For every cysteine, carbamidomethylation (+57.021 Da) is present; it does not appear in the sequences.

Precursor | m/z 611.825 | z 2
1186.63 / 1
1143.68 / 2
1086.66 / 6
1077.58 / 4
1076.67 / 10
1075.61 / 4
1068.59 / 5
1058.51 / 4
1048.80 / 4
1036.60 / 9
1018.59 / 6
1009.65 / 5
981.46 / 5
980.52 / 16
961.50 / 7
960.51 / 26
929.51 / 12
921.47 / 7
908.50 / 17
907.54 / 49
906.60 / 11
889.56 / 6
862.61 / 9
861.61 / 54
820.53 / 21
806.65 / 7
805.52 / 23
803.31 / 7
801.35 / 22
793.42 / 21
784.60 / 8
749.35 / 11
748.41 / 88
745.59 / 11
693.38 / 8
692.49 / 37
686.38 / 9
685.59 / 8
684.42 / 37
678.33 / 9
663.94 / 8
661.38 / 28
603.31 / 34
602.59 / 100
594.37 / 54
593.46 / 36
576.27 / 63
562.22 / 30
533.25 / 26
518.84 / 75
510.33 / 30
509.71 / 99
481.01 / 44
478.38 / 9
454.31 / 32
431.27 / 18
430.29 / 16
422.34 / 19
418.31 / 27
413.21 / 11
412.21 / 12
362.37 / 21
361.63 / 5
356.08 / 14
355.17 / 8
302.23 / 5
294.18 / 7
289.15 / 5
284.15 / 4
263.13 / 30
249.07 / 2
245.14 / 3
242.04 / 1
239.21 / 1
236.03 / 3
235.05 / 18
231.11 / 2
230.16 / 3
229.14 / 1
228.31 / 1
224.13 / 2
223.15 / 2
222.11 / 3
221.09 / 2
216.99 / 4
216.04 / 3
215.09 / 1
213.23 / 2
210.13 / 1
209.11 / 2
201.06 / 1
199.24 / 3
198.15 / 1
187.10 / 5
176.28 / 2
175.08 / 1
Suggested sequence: VYVLSKDEGGR
Est. probability: 0.99
Share of listed intensity explained: 37%
Organism: Staphylococcus aureus
Specificity: one end was not made by the enzyme
Stretches of unproven order: V1-Y2, G9-R11
Ion assignments:
289.15 → y3
418.31 → y4
533.25 → y5
661.38 → y6
748.41 → y7
861.61 → y8
431.27 → y8++
960.51 → y9
481.01 → y9++
263.13 → b2
362.37 → b3
562.22 → b5
805.52 → b7
245.14 → b2-H2O
235.05 → a2
602.59 → parent-H2O++
749.35 → y7 iso1
806.65 → b7 iso1
862.61 → y8 iso1
961.50 → y9 iso1

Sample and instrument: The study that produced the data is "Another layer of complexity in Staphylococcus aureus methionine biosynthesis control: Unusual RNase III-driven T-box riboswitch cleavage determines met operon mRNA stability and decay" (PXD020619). Sample source (organism): Staphylococcus aureus subsp. aureus str. Newman. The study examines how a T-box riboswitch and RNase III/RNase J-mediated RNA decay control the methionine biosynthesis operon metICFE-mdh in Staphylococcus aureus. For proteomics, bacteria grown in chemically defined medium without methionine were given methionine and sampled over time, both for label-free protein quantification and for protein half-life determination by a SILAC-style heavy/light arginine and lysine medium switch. The sample: strain: Newman; material: cells; medium: chemically defined medium without methionine; treatment: methionine addition after methionine deprivation; dose: 10 mM methionine. The protease used was trypsin. Fragment masses are of low resolution, good to about 0.5 m/z.